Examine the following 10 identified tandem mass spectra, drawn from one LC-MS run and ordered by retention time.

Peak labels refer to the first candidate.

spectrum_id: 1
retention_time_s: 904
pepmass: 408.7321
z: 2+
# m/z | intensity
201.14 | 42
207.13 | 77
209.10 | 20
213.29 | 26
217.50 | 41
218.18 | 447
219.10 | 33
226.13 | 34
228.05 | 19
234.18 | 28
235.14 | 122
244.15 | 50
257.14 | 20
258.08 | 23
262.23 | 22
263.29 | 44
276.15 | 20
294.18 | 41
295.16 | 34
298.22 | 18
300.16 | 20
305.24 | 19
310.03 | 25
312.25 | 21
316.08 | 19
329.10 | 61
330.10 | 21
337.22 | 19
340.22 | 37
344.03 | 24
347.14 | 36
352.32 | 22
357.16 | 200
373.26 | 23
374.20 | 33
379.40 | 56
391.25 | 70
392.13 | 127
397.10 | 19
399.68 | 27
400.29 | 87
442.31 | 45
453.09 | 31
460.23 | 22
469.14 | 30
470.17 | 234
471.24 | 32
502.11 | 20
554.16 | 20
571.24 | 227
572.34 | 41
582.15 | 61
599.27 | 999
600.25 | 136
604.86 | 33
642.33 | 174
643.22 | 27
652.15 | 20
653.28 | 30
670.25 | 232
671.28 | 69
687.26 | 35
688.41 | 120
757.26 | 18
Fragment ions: 218.18: y2+ +AK; 347.14: y3+ +E; 460.23: y4+ +I; 357.16: b3+ +RAE; 470.17: b4+ +I; 599.27: b5+ +E; 670.25: b6+ +A; 201.14: y2-NH3+; 340.22: b3-NH3+; 653.28: b6-NH3+; 571.24: y5-H2O+ or a5+; 642.33: y6-H2O+ or a6+; 471.24: b4+ M+1; 600.25: b5+ M+1; 671.28: b6+ M+1
Top candidate: RAEIEAK - 0.95

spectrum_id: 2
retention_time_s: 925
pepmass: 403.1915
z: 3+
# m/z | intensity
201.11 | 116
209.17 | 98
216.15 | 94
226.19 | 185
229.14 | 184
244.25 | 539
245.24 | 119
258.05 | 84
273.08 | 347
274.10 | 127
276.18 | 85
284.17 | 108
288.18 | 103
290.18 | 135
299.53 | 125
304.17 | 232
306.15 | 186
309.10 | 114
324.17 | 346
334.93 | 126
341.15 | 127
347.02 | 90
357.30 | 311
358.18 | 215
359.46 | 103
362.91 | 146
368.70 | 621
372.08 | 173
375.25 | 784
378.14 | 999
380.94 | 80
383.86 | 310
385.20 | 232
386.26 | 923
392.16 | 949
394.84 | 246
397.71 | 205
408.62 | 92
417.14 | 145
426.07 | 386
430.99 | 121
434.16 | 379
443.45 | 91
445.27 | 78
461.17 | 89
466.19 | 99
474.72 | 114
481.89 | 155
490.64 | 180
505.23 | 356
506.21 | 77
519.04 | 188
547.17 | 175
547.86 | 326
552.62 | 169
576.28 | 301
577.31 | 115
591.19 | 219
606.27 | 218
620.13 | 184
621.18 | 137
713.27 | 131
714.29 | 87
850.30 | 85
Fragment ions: 244.25: y2+ +PK; 505.23: y4+ +FN; 576.28: y5+ +A; 713.27: y6+ +H; 357.30: y6++; 547.17: y10++; 229.14: b3+ +NGG; 850.30: b8+; 201.11: a3+; 341.15: y3-NH3+ or b4-NH3+; 426.07: y7++ or b8++; 506.21: y4+ M+1; 577.31: y5+ M+1
Top candidate: NGGEHHAFNPK - 0.99

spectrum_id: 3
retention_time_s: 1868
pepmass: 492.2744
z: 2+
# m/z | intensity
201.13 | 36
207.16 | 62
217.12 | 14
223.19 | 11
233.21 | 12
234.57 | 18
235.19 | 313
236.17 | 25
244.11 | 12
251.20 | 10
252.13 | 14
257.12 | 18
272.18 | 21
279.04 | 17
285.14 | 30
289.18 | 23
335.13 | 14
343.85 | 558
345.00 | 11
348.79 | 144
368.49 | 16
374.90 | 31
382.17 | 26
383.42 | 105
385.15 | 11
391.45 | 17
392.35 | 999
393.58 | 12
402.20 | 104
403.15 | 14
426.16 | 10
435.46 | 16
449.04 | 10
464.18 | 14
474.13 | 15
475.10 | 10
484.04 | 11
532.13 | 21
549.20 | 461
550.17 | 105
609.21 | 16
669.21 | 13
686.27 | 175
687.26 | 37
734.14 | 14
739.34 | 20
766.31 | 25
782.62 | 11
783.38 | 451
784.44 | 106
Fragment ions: 289.18: y2+ +NR; 402.20: y3+ +L; 549.20: y4+ +F; 686.27: y5+ +H; 343.85: y5++; 783.38: y6+ +P; 392.35: y6++; 201.13: b2+ +SI; 272.18: y2-NH3+; 766.31: y6-NH3+; 403.15: y3+ M+1; 550.17: y4+ M+1; 687.26: y5+ M+1; 784.44: y6+ M+1
Top candidate: SIPHFLNR - 0.99

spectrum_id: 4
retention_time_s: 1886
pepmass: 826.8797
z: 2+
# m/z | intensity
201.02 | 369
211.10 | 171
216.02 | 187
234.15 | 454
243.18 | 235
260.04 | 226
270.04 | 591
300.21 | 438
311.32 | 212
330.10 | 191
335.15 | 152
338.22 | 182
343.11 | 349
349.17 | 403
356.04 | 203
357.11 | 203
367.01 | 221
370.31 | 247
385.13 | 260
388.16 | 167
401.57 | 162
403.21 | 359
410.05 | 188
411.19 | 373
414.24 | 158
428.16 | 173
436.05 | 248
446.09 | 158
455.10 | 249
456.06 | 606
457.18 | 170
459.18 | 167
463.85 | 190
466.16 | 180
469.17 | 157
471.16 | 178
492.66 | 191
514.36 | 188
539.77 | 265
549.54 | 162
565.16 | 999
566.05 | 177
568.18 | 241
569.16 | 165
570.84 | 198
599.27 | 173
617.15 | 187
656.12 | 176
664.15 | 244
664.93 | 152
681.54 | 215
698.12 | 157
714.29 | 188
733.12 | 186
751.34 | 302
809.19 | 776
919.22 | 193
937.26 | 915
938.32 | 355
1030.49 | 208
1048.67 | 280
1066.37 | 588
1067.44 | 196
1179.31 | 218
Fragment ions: 234.15: y2+ +SK; 349.17: y3+ +D; 565.16: y5+ +SE; 664.15: y6+ +V; 751.34: y7+ +S; 937.26: y9+ +GE; 469.17: y9++; 1066.37: y10+ +E; 403.21: b4+; 270.04: b3-H2O+; 385.13: b4-H2O+; 260.04: a3+; 446.09: a5+; 566.05: y5+ M+1; 938.32: y9+ M+1; 1067.44: y10+ M+1
Top candidate: SSIDALEGESVSEDSK - 0.99

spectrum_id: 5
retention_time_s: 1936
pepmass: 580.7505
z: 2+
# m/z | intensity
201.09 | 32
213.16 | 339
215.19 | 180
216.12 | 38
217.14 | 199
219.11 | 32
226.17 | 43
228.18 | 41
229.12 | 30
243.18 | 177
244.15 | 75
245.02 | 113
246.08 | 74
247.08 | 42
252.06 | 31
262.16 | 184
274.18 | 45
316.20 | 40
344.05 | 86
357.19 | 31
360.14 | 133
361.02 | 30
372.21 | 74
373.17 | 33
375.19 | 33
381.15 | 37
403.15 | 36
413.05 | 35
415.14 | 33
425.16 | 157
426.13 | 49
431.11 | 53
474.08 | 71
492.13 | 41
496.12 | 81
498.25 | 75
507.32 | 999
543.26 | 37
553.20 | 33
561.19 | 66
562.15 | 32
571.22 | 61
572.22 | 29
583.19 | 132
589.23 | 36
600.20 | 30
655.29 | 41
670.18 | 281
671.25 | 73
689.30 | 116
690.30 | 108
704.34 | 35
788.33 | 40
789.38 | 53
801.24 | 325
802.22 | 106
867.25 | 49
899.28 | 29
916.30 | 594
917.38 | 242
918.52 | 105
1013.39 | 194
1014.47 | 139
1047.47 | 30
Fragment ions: 262.16: y2+ +DK; 425.16: y3+ +Y; 496.12: y4+ +A; 583.19: y5+ +S; 670.18: y6+ +S; 801.24: y7+ +M; 916.30: y8+ +D; 1013.39: y9+ +P; 507.32: y9++; 245.02: b2+ +FP; 360.14: b3+ +D; 217.14: a2+; 361.02: b3+ M+1; 426.13: y3+ M+1; 671.25: y6+ M+1; 802.22: y7+ M+1; 917.38: y8+ M+1; 1014.47: y9+ M+1
Top candidate: FPDMSSAYDK - 0.99

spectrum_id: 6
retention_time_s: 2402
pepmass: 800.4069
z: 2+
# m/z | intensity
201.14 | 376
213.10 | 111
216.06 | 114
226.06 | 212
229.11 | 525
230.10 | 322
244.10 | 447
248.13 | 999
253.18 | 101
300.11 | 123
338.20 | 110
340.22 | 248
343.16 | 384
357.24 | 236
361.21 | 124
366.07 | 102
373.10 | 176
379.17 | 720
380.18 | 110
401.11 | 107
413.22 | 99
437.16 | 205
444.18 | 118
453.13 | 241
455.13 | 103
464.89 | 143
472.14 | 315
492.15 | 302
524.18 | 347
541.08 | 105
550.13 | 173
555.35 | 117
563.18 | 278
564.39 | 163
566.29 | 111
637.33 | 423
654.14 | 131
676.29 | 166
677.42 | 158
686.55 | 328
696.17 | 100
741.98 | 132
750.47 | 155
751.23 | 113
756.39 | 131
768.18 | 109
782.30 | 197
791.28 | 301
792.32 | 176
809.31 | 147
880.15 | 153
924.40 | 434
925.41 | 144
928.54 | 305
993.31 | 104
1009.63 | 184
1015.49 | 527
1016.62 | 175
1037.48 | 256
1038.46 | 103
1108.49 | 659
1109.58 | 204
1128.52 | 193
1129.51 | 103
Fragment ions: 248.13: y2+ +TK; 379.17: y3+ +M; 492.15: y4+ +I; 563.18: y5+ +A; 676.29: y6+ +I; 928.54: y8+ +HD; 464.89: y8++; 1015.49: y9+ +S; 1128.52: y10+ +L; 686.55: y12++ +NE; 229.11: b2+ +VE; 343.16: b3+ +N; 472.14: b4+ +E; 809.31: b7+ +LSH; 924.40: b8+ +D; 1037.48: b9+ +I; 1108.49: b10+ +A; 361.21: y3-H2O+; 455.13: b4-NH3+; 201.14: a2+; 444.18: a4+; 380.18: y3+ M+1; 925.41: b8+ M+1; 1016.62: y9+ M+1; 1038.46: b9+ M+1; 1109.58: b10+ M+1; 1129.51: y10+ M+1
Top candidate: VENELSHDIAIMTK - 0.99

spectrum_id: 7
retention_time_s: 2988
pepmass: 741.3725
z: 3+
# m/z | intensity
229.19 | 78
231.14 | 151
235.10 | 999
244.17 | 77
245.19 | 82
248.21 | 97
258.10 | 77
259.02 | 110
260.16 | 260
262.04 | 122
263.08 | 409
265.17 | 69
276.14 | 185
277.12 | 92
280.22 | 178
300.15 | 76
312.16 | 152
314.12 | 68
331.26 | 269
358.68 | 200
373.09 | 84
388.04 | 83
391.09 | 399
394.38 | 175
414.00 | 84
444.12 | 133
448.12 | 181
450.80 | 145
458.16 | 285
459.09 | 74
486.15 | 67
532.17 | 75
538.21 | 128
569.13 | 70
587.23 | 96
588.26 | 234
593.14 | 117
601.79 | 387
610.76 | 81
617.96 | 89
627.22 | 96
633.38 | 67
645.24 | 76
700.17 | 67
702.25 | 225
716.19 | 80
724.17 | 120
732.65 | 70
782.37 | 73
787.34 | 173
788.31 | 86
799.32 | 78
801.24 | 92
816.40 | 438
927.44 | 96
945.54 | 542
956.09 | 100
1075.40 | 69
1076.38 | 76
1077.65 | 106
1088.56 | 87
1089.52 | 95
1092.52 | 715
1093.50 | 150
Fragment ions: 458.16: y4+; 587.23: y5+ +E; 700.17: y6+ +I; 801.24: y7+ +T; 1088.56: y10+ +GTE; 945.54: y18++; 532.17: b6+; 645.24: b7+ +I; 716.19: b8+ +A; 787.34: b9+ +A; 486.15: b11++ +LA; 569.13: y5-H2O+; 444.12: b5-NH3+; 627.22: b7-H2O+; 702.25: b15-H2O++; 262.04: y2+ or b3+; 459.09: y4+ M+1; 788.31: b9+ M+1
Top candidate: M[Oxidation]GGAQAIAALAYGTETIEPVDK - 0.99

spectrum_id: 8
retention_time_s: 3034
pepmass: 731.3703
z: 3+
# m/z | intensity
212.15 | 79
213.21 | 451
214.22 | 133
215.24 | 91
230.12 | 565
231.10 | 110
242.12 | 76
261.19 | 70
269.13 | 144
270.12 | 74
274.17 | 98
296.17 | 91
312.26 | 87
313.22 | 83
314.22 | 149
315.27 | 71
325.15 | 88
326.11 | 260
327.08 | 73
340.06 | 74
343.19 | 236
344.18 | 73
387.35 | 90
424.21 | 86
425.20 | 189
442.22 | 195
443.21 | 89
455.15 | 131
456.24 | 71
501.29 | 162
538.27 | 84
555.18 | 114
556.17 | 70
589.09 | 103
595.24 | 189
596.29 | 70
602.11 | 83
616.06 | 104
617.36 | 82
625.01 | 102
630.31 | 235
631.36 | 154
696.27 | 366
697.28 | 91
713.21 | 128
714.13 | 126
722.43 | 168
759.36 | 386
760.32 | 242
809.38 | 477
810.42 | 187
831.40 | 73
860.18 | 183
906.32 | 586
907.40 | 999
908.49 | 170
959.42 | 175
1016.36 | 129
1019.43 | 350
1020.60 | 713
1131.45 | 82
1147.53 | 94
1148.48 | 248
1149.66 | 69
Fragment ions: 312.26: y2+ +HR; 425.20: y3+ +I; 213.21: y3++; 538.27: y4+ +L; 595.24: y5+ +G; 696.27: y6+ +T; 809.38: y7+ +L; 589.09: y11++; 617.36: y12++ +G; 326.11: b3+ +GHM; 455.15: b4+ +E; 602.11: b5+ +F; 860.18: b7+ +EE; 959.42: b8+ +V; 1016.36: b9+ +G; 713.21: b6-H2O+; 596.29: y5+ M+1; 697.28: y6+ M+1; 810.42: y7+ M+1
Top candidate: GHMEFEEVGPGNVLTGLIHR - 0.99

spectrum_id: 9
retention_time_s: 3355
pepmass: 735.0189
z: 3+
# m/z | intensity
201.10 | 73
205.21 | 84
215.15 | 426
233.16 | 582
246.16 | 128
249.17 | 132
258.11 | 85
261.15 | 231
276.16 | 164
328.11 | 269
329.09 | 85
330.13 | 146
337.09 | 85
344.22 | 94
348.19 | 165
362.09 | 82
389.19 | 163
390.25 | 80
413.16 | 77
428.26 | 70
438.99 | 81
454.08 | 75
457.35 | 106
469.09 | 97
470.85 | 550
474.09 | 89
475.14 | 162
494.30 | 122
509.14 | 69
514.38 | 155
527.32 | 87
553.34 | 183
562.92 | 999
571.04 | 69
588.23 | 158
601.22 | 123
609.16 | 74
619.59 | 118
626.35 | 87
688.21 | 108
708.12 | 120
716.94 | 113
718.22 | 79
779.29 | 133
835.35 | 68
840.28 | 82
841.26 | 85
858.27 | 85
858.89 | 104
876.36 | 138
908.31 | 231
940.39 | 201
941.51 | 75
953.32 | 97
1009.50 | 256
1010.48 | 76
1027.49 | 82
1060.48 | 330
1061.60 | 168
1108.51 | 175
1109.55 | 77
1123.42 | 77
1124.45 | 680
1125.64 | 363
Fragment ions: 389.19: y3+ +ELK; 601.22: y5+ +PD; 688.21: y6+ +S; 835.35: y7+ +F; 1123.42: y10+ +SSN; 475.14: b4+; 588.23: b5+ +L; 908.31: b16++; 201.10: b2-H2O+; 330.13: b3-NH3+
Top candidate: MSQQLPTFFSSNFSPDELK - 0.90

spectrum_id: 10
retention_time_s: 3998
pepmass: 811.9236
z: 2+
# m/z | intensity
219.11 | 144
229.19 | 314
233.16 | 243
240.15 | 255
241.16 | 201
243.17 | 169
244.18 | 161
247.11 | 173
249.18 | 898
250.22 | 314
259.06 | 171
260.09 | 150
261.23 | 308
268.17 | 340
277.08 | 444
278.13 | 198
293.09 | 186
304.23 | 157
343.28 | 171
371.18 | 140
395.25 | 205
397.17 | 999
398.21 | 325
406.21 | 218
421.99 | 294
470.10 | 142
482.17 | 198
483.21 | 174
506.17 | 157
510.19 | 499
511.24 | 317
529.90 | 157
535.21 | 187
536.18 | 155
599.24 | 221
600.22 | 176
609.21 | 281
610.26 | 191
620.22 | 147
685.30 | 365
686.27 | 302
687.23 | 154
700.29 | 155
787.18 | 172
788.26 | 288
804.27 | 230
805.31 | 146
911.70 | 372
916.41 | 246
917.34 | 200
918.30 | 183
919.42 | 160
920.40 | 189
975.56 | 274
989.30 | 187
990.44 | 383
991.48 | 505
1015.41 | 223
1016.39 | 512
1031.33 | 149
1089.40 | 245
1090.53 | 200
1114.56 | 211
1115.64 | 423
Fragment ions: 506.17: y4+; 277.08: b2+ +IY; 406.21: b3+ +E; 535.21: b4+ +E; 243.17: y2-NH3+; 259.06: b2-H2O+; 249.18: a2+
Top candidate: IYEEVADALLDMIK - 0.98

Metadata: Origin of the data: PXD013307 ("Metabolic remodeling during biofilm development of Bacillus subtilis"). Sample: Bacillus subtilis subsp. subtilis NCIB 3610 = ATCC 6051 = DSM 10. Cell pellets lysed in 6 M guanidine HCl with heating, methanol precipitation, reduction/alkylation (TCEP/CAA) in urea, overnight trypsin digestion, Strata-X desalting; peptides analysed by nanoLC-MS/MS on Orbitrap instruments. Experimental condition: strain: NCIB 3610; material: pellicle biofilm cells; time: 32 h. Proteolysis was carried out with trypsin. Fragmented using HCD. Fragment tolerance: 0.5 m/z.